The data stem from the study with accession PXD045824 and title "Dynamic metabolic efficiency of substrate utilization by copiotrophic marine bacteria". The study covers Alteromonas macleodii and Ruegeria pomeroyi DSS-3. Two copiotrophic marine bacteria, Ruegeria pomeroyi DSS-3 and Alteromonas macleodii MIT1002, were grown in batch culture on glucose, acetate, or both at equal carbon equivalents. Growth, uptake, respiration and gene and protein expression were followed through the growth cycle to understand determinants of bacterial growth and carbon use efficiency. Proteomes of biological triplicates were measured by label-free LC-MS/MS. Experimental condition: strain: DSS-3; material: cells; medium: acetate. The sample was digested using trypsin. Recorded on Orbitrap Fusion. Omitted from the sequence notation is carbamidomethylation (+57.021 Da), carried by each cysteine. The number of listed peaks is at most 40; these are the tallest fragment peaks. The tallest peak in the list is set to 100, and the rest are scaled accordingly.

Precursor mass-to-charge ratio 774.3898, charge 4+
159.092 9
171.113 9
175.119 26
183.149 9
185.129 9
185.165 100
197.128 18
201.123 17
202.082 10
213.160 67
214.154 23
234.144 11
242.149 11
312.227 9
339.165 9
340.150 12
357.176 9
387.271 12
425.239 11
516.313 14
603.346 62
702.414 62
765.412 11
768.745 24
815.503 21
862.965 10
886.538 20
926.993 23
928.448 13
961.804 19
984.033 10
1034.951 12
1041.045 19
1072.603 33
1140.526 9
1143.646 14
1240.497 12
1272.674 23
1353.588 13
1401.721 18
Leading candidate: LVVAENAAHMADDDLKEEAGEAIVSELVR
Confidence: near certain
Formula: C131H216N36O48S
Theoretical neutral mass: 3093.5288 Da
Intensity explained: 65%
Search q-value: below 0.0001
Source protein: DUF2059 domain-containing protein (SPO1992, Q5LRX8)
Position in protein: 117-145
Precursor neutral mass: 3093.530 Da
Residues whose order the peaks leave open: L1-V2, A4-L15, G20-E21, L27-V28
Fragment matches:
171.11: internal-VA
175.12: y1
185.13: internal-AI
185.17: a2
213.16: b2
312.23: b3
387.27: y3
516.31: y4
603.35: y5
702.41: y6
765.41: y14(2+)
815.50: y7
886.54: y8
928.45: y26(3+)
1072.60: y10
1140.53: b22(2+)
1143.65: y11
1272.67: y12
1401.72: y13